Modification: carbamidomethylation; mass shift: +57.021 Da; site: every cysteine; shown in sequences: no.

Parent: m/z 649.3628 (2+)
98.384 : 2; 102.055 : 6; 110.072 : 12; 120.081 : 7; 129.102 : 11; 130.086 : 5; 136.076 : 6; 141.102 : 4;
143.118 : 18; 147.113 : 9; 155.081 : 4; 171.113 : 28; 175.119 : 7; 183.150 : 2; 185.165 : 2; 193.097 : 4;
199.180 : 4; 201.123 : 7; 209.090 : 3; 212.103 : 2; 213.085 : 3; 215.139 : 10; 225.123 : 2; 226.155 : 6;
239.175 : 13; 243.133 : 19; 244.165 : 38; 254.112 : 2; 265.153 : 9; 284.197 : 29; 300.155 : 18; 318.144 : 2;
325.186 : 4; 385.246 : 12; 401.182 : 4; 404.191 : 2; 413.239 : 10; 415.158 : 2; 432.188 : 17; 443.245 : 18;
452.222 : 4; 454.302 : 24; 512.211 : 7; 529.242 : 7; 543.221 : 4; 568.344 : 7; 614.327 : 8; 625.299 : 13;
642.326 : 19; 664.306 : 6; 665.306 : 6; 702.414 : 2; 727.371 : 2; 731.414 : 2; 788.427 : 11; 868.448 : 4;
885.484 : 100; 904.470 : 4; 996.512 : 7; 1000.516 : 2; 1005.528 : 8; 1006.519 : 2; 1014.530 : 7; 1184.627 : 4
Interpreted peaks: 147.113 (y1 +K), 244.165 (y2 +P), 454.302 (y4 +PL), 568.344 (y5 +N), 731.414 (y6 +Y), 788.427 (y7 +G), 885.484 (y8 +P), 443.245 (y8++), 1014.530 (y9 +E), 1184.627 (y11 +GL), 171.113 (b2 +LG), 284.197 (b3 +L), 413.239 (b4 +E), 129.102 (y1-H2O), 130.086 (y1-NH3), 226.155 (y2-H2O), 868.448 (y8-NH3), 996.512 (y9-H2O), 143.118 (a2), 385.246 (a4), 155.081 (internal PG), 212.103 (internal NP), 215.139 (internal LE-CO), 225.123 (internal LE-H2O), 243.133 (internal LE), 300.155 (internal GLE), 318.144 (internal PGY), 325.186 (internal NPL), 432.188 (internal PGYN), 529.242 (internal PGYNP), 642.326 (internal PGYNPL), 102.055 (imm E), 136.076 (imm Y)
Ranked matches:
  LGLEPGYNPLPK - 0.99
Modifications: none; Elemental formula: C61H96N14O17; Monoisotopic mass: 1296.7078 Da; Mass error: +2.5 ppm; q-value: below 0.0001; Residues the ladder does not order: P9-L10

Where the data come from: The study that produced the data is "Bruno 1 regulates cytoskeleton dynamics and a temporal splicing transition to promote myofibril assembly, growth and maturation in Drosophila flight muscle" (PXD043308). organism=Drosophila melanogaster. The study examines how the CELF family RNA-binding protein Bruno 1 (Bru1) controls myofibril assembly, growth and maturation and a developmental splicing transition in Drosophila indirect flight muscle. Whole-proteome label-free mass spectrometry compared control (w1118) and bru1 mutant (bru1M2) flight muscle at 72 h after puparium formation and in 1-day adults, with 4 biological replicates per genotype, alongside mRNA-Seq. Experimental condition: material: flight muscle. Proteins were cut into peptides with trypsin. Acquired on Q Exactive HF with HCD.